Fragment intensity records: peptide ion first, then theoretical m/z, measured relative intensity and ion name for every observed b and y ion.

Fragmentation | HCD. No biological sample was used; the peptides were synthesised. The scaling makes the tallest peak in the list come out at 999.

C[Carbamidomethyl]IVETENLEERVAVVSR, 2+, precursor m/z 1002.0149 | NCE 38
175.119	515	y1
262.151	182	y2
274.122	999	b2
361.219	151	y3
373.190	333	b3
458.272	151	y8 2+
460.288	61	y4
502.233	91	b4
531.325	151	y5
579.336	61	y10 2+
630.393	212	y6
636.357	272	y11 2+
700.878	30	y12 2+
751.402	242	y13 2+
786.494	30	y7
915.537	61	y8

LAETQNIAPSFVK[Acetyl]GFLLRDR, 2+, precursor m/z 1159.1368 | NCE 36
175.119	999	y1
185.128	539	b2
290.146	180	y2
314.171	390	b3
415.219	150	b4
657.320	410	b6
738.920	629	y12 2+
770.404	100	b7
774.438	460	y13 2+
830.980	320	y14 2+
888.002	190	y15 2+
1002.555	899	y17 2+
1067.076	170	y18 2+
1476.832	390	y12
1547.869	140	y13

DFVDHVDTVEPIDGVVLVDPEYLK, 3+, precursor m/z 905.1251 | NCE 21
147.113	88	y1
260.197	73	y2
423.260	44	y3
488.771	15	y8 2+
514.738	15	b9 2+
538.305	88	y9 2+
579.259	44	b10 2+
627.786	162	b11 2+
649.356	382	y5
673.864	15	y12 2+
684.328	88	b12 2+
713.325	29	b6
741.841	88	b13 2+
764.383	646	y6
770.352	705	b14 2+
778.932	353	y14 2+
819.886	838	b15 2+
828.352	44	b7
843.453	73	y15 2+
863.451	999	y7
869.420	661	b16 2+
925.962	323	b17 2+
929.400	44	b8
975.496	118	b18 2+
976.535	838	y8
1028.468	279	b9
1075.603	779	y9
1157.511	705	b10
1174.672	44	y10
1227.589	44	b22 2+
1231.693	88	y11
1346.720	103	y12
1367.648	88	b12
1482.675	44	b13
1539.696	88	b14
1556.857	15	y14
1638.765	88	b15

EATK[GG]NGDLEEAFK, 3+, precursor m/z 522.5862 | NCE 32
147.113	270	y1
183.113	20	y3 2+
201.087	100	b2
294.181	310	y2
358.172	20	b6 2+
365.218	300	y3
368.697	60	y6 2+
494.261	599	y4
544.273	20	b4
623.304	999	y5
632.812	70	y10 2+
658.315	20	b5
683.336	70	y11 2+
718.854	20	y12 2+
736.388	539	y6
851.415	200	y7
908.436	260	y8
1022.479	140	y9

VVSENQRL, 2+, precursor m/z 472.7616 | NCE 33
199.144	120	b2
286.176	10	b3
288.203	10	y2
416.262	20	y3
530.305	130	y4
659.347	70	y5
746.379	999	y6
845.448	120	y7

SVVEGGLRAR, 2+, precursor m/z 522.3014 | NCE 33
175.119	649	y1
187.108	919	b2
246.156	120	y2
286.176	290	b3
286.685	50	y5 2+
315.196	739	y6 2+
379.717	120	y7 2+
402.257	80	y3
415.219	60	b4
429.251	999	y8 2+
478.785	140	y9 2+
572.363	100	y5
629.384	440	y6
758.427	430	y7
798.447	140	b8
857.495	420	y8
869.484	200	b9

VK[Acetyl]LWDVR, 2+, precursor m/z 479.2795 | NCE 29
175.119	60	y1
270.181	549	b2
274.187	659	y2
383.265	100	b3
389.214	80	y3
429.745	100	y6 2+
569.345	10	b4
575.294	330	y4
684.372	20	b5
688.378	999	y5
858.483	210	y6

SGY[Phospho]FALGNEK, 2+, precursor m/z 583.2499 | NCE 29
145.061	200	b2
147.113	120	y1
276.155	60	y2
388.090	999	b3
390.198	80	y3
447.220	959	y4
535.159	230	b4
539.734	150	y9 2+
560.304	689	y5
606.196	360	b5
631.341	729	y6
719.280	100	b6
776.302	20	b7
778.409	969	y7
1019.387	20	b9
1021.439	400	y8
1078.460	70	y9

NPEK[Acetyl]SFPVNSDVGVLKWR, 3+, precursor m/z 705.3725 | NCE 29
175.119	80	y1
212.103	150	b2
301.692	10	y4 2+
341.146	130	b3
361.198	120	y2
373.179	10	b6 2+
379.737	100	y6 2+
421.706	50	b7 2+
429.271	220	y7 2+
471.240	40	b8 2+
486.785	20	y8 2+
489.293	140	y3
511.251	130	b4
530.301	90	y9 2+
571.777	30	b10 2+
587.322	150	y10 2+
598.283	80	b5
602.377	210	y4
636.857	40	y11 2+
685.383	999	y12 2+
701.446	80	y5
745.352	200	b6
758.467	569	y6
758.917	330	y13 2+
802.433	330	y14 2+
842.404	20	b7
857.536	260	y7
887.486	250	y15 2+
941.473	70	b8
952.007	60	y16 2+
972.562	160	y8
1059.595	180	y9
1173.637	240	y10
1257.575	20	b11
1272.706	50	y11
1369.759	90	y12